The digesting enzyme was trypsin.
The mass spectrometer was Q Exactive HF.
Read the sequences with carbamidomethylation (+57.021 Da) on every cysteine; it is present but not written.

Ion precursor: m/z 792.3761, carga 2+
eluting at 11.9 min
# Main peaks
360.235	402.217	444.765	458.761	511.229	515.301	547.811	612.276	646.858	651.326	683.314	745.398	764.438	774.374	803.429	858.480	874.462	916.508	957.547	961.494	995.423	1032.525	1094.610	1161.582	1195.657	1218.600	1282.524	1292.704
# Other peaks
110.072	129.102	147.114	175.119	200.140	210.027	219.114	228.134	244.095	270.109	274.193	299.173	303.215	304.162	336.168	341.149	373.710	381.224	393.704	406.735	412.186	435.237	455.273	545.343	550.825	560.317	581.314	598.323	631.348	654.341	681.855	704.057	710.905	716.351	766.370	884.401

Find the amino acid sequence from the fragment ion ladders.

Taking the precursor at m/z 792.3761 with its charge of 2+, we get a neutral mass of 1582.738 Da.

Start at 19.018 (water plus a proton) and follow the y series from the C-terminus:
y1 175.119: +156.101 = R
y2 304.162: +129.043 = E
y4 545.343: +241.181 = maybe K + L/I; order not shown
y6 803.429: +258.086 = tentatively E + E
y7 874.462: +71.033 = A
y8 961.494: +87.032 = S
y9 1032.525: +71.031 = A
y10 1161.582: +129.057 = E
y11 1218.600: +57.018 = G
Final y -> MH+: 365.14 = residues not identified by this step

What the steps support is <365.14>GEASA<258.086><241.181>ER; they leave the rest open.

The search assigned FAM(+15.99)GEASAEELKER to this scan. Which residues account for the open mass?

The gap of 365.14 is FAM(+15.99), calculated 365.141.
The gap of 258.086 is EE, calculated 258.085.
The gap of 241.181 is LK, calculated 241.179.
Whole peptide: calculated 1582.730 Da, measured 1582.738.

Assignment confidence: 0.99
Assignments:
1218.600 y11+
1032.525 y9+
961.494 y8+
683.314 y12++
803.429 y6+
874.462 y7+
1161.582 y10+
651.326 y12-CH4SO++
175.119 y1+
545.343 y4+
219.114 b2+
304.162 y2+